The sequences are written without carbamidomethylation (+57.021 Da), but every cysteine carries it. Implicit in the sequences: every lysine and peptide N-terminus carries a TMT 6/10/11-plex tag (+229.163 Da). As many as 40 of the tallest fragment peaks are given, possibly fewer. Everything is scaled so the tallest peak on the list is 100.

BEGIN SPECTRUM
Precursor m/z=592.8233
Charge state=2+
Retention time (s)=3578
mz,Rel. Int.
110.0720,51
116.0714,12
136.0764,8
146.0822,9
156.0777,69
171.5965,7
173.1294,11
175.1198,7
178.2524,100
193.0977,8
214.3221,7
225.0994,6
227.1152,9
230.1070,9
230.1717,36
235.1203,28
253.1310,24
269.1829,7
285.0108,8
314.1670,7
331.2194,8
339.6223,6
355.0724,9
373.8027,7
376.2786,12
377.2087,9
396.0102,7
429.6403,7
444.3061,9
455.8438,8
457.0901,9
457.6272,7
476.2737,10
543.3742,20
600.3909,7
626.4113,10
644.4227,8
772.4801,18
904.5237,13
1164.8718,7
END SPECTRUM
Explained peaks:
y1	156.0777
y2	253.1310
b1	331.2194
b2	444.3061
b3	543.3742
b4	644.4227
b5	772.4801
y2-H2O	235.1203
b4-H2O	626.4113
imm H	110.0720
cleaved tag	230.1717
Peptide call: TIVTQCPH
Confidence: almost certain, 99%
PTMs: only the fixed ones | Elemental formula: C48[13C]4H86N13[15N]O15S | Error: +8.3 ppm | Share of listed intensity explained: 46% | Bond coverage: 7 of 7 | From protein: 4Fe-4S ferredoxin-type domain-containing protein (Dhaf_2860, B8FXG4) | Residues: 526-533 | Taxon: Desulfitobacterium hafniense | Precursor neutral mass: 1183.632 Da | Cleavage: one end was not made by the enzyme

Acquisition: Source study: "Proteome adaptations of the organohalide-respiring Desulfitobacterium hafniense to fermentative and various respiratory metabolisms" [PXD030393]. This sample is of Desulfitobacterium hafniense DCB-2 origin. The digesting enzyme was trypsin. The fragmentation method was HCD, and the measurements were made on Orbitrap Fusion Lumos.